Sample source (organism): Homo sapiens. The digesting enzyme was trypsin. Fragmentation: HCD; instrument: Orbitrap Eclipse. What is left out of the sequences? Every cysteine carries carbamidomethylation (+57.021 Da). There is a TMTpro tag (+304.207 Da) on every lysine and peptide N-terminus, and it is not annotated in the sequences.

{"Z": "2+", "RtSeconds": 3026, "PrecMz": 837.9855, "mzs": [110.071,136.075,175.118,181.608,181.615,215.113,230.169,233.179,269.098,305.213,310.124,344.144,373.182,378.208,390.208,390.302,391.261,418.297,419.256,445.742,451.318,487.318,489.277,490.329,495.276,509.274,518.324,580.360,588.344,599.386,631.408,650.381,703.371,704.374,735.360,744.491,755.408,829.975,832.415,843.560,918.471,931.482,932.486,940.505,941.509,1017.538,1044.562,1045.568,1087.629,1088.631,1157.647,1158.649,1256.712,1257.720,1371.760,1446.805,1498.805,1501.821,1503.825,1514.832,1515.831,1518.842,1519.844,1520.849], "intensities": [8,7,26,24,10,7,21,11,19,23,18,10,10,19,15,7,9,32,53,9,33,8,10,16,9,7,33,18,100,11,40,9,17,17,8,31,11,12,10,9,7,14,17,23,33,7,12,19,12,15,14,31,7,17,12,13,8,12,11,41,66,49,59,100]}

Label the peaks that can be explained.
y1 = 175.118; y4 = 390.208; y5 = 489.277; y6 = 588.344; y7 = 703.371; y8 = 832.415; y9 = 931.482; y10 = 1044.562; y11 = 1157.647; y12 = 1256.712; b1 = 419.256; b2 = 518.324; b3 = 631.408; b4 = 744.491; b5 = 843.560; b7 = 1087.629; y2-NH3 = 215.113; y4-NH3 = 373.182; a1 = 391.261; a2 = 490.329; int. VED = 344.144; intact tag = 305.213; b7 13C = 1088.631

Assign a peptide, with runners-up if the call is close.
NVLIVEDVVGTGR
Confidence: 99%
Other contenders: none close

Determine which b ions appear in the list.
b1, b2, b3, b4, b5 and b7.

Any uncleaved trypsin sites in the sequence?
No missed cleavages.

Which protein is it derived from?
Phosphoribosyltransferase domain-containing protein 1 (PRTFDC1, Q9NRG1), residues 136 to 148.